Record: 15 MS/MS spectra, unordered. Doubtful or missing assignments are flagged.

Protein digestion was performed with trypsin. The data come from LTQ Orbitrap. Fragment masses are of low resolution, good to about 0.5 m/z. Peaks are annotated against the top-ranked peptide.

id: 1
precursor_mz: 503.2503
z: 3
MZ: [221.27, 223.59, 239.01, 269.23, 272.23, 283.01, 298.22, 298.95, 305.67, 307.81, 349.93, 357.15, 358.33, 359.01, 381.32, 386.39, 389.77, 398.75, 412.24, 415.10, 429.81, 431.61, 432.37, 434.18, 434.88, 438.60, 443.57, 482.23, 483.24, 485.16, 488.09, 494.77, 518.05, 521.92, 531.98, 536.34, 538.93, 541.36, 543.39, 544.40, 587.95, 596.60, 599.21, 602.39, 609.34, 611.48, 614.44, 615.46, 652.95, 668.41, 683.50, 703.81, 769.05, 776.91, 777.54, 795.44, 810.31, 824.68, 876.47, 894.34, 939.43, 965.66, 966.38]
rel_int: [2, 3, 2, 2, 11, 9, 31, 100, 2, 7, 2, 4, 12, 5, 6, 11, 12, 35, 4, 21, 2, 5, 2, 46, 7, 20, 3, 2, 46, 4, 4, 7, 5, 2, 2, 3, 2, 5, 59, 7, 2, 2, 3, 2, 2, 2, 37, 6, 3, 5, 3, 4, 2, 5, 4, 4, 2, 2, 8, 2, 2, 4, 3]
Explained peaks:
543.39 y5+
483.24 b11++
434.18 b11-H3PO4++ or b4-H2O+
614.44 y6+
438.60 b10-H2O++
272.23 y5++
544.40 y5+ isotope
615.46 y6+ isotope
795.44 b9+
305.67 b8-H3PO4++
894.34 b10+
531.98 b12++
Call: RAS[Phospho]GGGAASVAPSALR [about even]; RASGGGAAS[Phospho]VAPSALR [less likely]
Positional isomers that this scan does not fully resolve.

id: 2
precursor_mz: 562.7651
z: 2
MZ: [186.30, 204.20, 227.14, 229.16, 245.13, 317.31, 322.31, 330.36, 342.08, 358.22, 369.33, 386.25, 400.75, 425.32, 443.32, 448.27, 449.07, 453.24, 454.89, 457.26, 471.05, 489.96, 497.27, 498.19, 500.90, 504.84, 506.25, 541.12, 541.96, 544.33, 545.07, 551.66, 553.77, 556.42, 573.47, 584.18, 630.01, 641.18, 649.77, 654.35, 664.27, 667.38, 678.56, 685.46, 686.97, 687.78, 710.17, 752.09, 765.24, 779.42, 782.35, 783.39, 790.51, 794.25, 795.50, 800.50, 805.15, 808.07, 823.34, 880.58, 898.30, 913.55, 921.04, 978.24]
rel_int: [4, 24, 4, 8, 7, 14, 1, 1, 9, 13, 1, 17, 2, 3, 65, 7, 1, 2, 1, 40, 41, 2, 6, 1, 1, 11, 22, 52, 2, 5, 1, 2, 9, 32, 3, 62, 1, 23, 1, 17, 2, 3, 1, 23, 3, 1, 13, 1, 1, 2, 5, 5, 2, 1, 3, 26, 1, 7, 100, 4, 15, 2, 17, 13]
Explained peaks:
823.34 b8-H3PO4+
443.32 y5-H3PO4+
584.18 b5+
541.12 y5+
471.05 b4+
457.26 y9-H3PO4++
556.42 y6-H3PO4+
800.50 y8-H3PO4+
204.20 y2+
685.46 y7-H3PO4+
641.18 b6+
506.25 y9++
921.04 b8+
654.35 y6+
386.25 y4-H3PO4+
898.30 y8+
317.31 y3+
978.24 b9+
710.17 b7-H3PO4+
342.08 b3+
553.77 parent-H2O++
808.07 b7+
497.27 y9-H2O++
783.39 y7+
227.14 b2+
880.58 b9-H3PO4+
541.96 y5+ isotope
Call: [Acetyl]-ALDELGS[Phospho]IGK [almost certain]

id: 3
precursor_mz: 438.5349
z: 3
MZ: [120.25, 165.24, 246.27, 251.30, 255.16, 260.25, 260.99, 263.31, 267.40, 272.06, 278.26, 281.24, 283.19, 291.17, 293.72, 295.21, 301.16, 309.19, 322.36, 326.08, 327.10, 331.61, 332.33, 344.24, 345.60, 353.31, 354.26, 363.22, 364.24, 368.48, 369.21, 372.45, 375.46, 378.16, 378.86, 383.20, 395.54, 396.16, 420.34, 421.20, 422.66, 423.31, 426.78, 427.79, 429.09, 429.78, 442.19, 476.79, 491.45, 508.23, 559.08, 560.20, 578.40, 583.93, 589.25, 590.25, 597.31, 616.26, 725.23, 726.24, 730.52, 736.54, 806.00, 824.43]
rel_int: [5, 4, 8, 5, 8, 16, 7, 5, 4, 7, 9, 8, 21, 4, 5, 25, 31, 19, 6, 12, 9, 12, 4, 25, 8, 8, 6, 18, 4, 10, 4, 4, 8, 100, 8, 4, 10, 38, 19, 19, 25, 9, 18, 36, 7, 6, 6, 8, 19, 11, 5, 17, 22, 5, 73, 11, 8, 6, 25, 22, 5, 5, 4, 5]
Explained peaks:
589.25 y5+
427.79 b8-H2O++
295.21 y5++
344.24 b4+ or y4-H3PO4+
578.40 b6+
491.45 b5+ or y5-H3PO4+
363.22 b7++ or y7-H3PO4++
590.25 y5+ isotope
442.19 y4+
736.54 y6+
120.25 imm(F)
Call: KGTGFSFFGT[Phospho]GK [highly likely]

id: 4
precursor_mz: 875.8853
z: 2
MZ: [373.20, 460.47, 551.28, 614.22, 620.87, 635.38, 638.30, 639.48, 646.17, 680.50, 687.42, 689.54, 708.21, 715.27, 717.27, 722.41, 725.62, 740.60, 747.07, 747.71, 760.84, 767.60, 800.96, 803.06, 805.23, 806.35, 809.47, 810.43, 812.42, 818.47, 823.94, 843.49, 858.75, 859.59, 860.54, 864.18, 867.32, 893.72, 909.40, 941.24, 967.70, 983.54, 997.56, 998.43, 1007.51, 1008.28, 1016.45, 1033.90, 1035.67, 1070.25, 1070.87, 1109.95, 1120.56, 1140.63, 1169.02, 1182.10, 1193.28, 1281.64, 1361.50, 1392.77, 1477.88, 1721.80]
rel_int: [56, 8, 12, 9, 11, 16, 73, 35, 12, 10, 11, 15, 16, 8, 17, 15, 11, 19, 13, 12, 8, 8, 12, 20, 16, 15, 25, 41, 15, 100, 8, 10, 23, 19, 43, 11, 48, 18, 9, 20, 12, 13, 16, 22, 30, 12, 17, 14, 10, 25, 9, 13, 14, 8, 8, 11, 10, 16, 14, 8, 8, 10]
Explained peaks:
638.30 y6+
373.20 y3+
867.32 parent-H2O++
639.48 y6+ isotope
1007.51 y9+
805.23 y7+
1120.56 y10+
1361.50 b14-NH3+
1193.28 b12-NH3+ or y12-H3PO4+
909.40 y9-H3PO4+
614.22 b7-NH3+
460.47 b5+
Call: TGVSDGNLDSS[Phospho]PPAPTR [more likely than not]; TGVSDGNLDS[Phospho]SPPAPTR [less likely]
Positional isomers that this scan does not fully resolve.

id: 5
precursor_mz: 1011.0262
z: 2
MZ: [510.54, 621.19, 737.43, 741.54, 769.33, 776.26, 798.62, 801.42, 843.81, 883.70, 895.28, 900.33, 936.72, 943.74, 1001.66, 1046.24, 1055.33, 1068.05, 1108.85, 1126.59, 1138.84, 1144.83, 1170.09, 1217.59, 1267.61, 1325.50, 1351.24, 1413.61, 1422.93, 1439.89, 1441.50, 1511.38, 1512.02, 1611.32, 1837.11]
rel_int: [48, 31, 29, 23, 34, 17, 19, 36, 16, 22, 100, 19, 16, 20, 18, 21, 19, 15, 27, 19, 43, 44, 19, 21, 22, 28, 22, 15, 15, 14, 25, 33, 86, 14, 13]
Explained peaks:
895.28 y9+
1512.02 y15+
510.54 b5+
1138.84 y12+
1108.85 b11-H2O+
741.54 y7+
883.70 b8+
1267.61 y13-H2O+
1126.59 b11+
798.62 y8+
936.72 b9-H2O+
1422.93 b15+
1837.11 y18+
Call: ALILVPEFATAPGAALS[Phospho]SGR [about even]; ALILVPEFATAPGAALSS[Phospho]GR [less likely]
Positional isomers that this scan does not fully resolve.

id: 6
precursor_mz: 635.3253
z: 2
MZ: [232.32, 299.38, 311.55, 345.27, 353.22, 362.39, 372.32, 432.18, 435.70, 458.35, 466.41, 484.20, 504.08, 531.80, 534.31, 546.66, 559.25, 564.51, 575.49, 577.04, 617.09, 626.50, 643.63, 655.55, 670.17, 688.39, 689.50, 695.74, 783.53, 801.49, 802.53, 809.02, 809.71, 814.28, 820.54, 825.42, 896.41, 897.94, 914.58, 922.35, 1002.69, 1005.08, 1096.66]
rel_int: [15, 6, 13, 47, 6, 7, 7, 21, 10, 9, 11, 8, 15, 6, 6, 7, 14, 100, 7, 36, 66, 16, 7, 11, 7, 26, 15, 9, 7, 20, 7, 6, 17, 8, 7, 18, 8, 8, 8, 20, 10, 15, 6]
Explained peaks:
345.27 y3+
688.39 y6+
801.49 y7+
626.50 parent-H2O++
689.50 y6+ isotope
232.32 y2+
559.25 y5+
458.35 y4+
484.20 b5-H3PO4+
914.58 y8+
783.53 y7-H2O+
802.53 y7+ isotope
Call: T[Phospho]SSLLETLLGR [about even]; TS[Phospho]SLLETLLGR [about even]; TSS[Phospho]LLETLLGR [less likely]
Positional isomers that this scan does not fully resolve.

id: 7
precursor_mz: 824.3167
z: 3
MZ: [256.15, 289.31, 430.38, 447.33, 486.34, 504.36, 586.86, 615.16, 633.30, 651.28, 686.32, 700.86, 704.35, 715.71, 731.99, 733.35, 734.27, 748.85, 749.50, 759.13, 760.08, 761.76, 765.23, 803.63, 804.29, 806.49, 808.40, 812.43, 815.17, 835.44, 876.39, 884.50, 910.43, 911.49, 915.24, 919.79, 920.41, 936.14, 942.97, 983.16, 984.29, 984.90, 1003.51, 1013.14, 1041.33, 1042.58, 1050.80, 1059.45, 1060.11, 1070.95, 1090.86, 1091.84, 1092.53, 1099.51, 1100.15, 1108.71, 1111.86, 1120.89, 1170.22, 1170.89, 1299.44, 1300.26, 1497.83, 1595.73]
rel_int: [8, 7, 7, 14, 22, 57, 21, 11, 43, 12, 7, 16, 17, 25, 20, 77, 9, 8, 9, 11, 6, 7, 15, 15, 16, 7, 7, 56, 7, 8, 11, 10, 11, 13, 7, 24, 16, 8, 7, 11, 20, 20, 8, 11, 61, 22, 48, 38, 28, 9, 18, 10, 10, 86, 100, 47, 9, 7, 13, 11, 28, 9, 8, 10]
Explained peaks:
1100.15 b23-H3PO4++
1041.33 b20++ or b10+
504.36 y6+
1108.71 y21++
633.30 y7+
1060.11 y20++
1299.44 b12+
715.71 y14++
919.79 b17++
486.34 y6-H2O+
586.86 y12++
984.29 b18++
704.35 y8+
447.33 y5+
651.28 y13++
1013.14 b19++
910.43 b9-H2O+
876.39 y10+
884.50 b16++
1595.73 b14+
749.50 b14-H3PO4++
1300.26 b12+ isotope
1497.83 b14-H3PO4+
256.15 b3+
835.44 b16-H3PO4++
1120.89 b22++
289.31 y3+
686.32 y8-H2O+
Call: AALPDDDDDLEES[Phospho]EGDAEGGTGGR [highly likely]

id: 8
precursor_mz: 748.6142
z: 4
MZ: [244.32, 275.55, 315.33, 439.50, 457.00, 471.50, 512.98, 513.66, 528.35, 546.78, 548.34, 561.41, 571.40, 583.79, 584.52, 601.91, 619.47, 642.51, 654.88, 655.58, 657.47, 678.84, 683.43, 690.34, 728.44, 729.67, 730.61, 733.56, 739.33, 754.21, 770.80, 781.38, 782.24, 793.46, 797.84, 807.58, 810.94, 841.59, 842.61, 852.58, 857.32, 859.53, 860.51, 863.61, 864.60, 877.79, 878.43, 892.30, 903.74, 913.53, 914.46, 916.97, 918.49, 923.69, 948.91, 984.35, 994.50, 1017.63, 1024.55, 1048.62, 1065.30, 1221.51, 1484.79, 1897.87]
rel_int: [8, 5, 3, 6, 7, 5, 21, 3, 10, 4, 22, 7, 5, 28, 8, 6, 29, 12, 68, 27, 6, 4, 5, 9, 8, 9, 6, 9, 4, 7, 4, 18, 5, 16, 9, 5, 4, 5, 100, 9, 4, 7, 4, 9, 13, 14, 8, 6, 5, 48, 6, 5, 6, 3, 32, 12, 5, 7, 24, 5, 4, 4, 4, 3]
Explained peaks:
842.61 b15++
654.88 y15++
913.53 b17++
948.91 b18++
619.47 y14++
583.79 y13++
1024.55 y11+
548.34 y12++
512.98 y11++
781.38 y9-H2O+
793.46 b15-H3PO4++
877.79 b16++
864.60 b17-H3PO4++
984.35 b20-H3PO4++ or b19++
528.35 y6+
690.34 y16++
728.44 y8+
244.32 y2+
859.53 b8+
657.47 y7+
841.59 b8-H2O+
782.24 y9-H2O+ isotope
1484.79 b13+
860.51 b8+ isotope
315.33 y3+
Call: IALGYDILS[Phospho]EAEEQAAAAAPQAAEAAAAPK [almost certain]

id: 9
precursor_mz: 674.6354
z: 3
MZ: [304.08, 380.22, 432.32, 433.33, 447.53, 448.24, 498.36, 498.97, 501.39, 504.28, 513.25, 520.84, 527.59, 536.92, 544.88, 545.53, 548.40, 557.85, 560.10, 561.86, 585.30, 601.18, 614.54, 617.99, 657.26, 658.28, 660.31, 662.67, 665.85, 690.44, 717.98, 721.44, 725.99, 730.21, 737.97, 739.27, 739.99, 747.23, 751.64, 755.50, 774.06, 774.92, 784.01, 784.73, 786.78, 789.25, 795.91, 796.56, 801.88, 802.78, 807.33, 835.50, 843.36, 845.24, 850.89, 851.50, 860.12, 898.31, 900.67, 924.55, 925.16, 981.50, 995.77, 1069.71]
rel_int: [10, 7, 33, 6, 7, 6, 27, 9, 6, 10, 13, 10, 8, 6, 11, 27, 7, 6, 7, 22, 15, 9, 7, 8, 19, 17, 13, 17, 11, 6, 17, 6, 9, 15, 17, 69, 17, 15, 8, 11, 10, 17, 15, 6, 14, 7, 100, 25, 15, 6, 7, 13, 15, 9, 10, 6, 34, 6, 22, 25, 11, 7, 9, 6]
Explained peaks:
795.91 b17++
739.27 b16++
860.12 b18++
432.32 y3+
545.53 y4+
924.55 b19++
900.67 y8+
561.86 b12++
784.01 y16++
786.78 y6+
835.50 b9+
513.25 b5+
755.50 y15++
501.39 y9++
536.92 y10++
433.33 y3+ isotope
690.44 b16-H3PO4++
Call: NS[Phospho]SSGGPPADATGGQLLQER [about even]; NSS[Phospho]SGGPPADATGGQLLQER [less likely]; NSSS[Phospho]GGPPADATGGQLLQER [less likely]
Positional isomers that this scan does not fully resolve.

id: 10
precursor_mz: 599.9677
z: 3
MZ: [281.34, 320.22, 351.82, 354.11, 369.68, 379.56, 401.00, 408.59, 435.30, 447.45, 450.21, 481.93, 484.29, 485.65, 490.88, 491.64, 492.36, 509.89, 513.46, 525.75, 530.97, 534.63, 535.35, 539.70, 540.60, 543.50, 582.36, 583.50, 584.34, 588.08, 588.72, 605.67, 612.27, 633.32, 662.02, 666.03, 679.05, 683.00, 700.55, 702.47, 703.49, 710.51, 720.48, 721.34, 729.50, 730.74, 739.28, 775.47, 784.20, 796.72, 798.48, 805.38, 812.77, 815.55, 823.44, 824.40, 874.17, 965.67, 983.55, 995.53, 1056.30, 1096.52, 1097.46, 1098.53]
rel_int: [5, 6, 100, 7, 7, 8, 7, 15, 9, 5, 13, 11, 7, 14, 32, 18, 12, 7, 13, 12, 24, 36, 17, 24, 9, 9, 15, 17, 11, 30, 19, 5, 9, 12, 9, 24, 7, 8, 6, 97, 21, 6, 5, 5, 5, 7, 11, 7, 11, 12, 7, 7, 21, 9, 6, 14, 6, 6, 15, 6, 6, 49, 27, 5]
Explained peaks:
351.82 y6++
702.47 y6+
1096.52 b10+
534.63 y4+
1097.46 b10+ isotope
812.77 y14++ or b15++
703.49 y6+ isotope
408.59 y7++
983.55 b9+
492.36 b9++
739.28 b14++
612.27 b6+
435.30 y3+
815.55 y7+
798.48 y7-NH3+
700.55 y12++
Call: SSS[Phospho]GGRLEELPAVLFR [about even]; SS[Phospho]SGGRLEELPAVLFR [less likely]; S[Phospho]SSGGRLEELPAVLFR [less likely]
Positional isomers that this scan does not fully resolve.

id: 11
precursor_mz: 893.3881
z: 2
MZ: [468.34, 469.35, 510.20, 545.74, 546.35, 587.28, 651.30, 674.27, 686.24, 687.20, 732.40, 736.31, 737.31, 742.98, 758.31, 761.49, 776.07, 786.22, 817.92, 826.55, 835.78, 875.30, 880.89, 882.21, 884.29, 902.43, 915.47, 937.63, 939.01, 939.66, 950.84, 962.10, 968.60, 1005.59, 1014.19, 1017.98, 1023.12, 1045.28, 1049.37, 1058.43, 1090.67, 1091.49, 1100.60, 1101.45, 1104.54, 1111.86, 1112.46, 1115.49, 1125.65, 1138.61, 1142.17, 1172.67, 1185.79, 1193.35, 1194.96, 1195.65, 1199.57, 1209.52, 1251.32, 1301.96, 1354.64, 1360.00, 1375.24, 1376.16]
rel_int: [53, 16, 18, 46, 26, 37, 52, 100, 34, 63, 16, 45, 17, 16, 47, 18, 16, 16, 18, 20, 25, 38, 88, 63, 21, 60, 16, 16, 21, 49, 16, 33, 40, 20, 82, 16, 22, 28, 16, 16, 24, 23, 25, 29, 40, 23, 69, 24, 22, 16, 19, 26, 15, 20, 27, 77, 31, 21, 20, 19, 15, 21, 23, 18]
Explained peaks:
674.27 y6+
1112.46 b10+
687.20 b7-H3PO4+
902.43 y8+
587.28 y5+
1199.57 b11+
1101.45 b11-H3PO4+
1115.49 y11+
915.47 b9-H3PO4+
1058.43 y10+
786.22 b8-H3PO4+
Call: [Acetyl]-S[Phospho]ENFAGGVEVSPSDLR [highly likely]

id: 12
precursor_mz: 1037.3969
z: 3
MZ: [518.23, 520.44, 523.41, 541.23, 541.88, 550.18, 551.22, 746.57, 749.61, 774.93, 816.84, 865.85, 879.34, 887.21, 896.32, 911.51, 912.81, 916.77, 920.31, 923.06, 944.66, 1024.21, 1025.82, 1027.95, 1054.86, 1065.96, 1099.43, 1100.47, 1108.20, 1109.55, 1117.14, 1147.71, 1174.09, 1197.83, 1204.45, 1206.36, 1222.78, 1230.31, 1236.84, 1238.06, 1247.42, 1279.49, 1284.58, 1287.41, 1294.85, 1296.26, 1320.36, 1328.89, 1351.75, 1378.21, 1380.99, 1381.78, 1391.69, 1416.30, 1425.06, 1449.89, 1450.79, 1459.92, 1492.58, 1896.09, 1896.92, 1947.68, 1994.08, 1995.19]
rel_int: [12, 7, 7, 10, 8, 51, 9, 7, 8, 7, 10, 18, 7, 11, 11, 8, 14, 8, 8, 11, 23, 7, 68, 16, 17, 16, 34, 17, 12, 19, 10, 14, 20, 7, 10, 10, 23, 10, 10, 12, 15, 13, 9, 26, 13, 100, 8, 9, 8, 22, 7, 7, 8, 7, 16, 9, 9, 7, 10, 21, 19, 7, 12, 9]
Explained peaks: none
Call: no confident match

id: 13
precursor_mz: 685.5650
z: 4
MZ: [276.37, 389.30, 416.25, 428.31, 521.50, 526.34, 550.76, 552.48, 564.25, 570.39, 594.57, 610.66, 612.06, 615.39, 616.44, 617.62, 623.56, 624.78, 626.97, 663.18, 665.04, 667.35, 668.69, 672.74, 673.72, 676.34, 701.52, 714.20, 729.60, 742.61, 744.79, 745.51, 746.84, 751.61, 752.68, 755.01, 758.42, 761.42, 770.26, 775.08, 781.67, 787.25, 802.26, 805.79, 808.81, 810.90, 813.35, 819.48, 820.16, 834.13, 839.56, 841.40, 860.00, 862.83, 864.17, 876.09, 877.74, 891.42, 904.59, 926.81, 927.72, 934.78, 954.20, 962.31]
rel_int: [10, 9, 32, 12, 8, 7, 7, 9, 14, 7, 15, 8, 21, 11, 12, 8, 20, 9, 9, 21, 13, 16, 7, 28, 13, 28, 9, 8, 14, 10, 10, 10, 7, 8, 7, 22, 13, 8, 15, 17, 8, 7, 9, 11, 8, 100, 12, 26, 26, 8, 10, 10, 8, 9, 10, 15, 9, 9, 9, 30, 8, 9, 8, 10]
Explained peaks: none
Call: not identified

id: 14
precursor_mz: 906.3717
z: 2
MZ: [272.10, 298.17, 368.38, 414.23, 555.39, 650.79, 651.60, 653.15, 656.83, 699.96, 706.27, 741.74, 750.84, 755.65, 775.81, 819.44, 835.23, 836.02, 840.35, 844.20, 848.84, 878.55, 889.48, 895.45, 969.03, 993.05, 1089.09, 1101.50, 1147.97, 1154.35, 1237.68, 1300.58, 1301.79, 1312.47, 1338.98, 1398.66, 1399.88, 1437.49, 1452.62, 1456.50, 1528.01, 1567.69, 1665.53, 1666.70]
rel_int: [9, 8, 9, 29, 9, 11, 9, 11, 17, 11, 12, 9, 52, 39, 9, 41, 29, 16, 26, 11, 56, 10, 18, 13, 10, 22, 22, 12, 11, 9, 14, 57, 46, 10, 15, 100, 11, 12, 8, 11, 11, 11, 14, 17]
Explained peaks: none
Call: no peptide assigned

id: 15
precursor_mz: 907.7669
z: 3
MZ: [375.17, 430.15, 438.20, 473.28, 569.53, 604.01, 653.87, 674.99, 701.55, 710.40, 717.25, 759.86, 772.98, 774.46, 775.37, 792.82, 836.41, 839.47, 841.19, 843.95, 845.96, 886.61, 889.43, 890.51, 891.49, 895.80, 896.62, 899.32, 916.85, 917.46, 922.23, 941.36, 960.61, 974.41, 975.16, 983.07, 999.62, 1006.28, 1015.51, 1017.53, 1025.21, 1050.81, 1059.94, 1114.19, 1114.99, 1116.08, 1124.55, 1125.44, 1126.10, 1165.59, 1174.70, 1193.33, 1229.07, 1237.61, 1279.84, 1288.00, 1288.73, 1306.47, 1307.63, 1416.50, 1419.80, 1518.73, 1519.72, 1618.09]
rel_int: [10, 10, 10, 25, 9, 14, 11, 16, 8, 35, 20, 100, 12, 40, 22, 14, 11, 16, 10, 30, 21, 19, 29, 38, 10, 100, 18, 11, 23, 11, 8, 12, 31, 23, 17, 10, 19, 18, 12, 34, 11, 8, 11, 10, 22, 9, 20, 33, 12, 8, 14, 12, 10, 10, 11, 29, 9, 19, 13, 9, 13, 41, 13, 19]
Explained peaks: none
Call: unidentified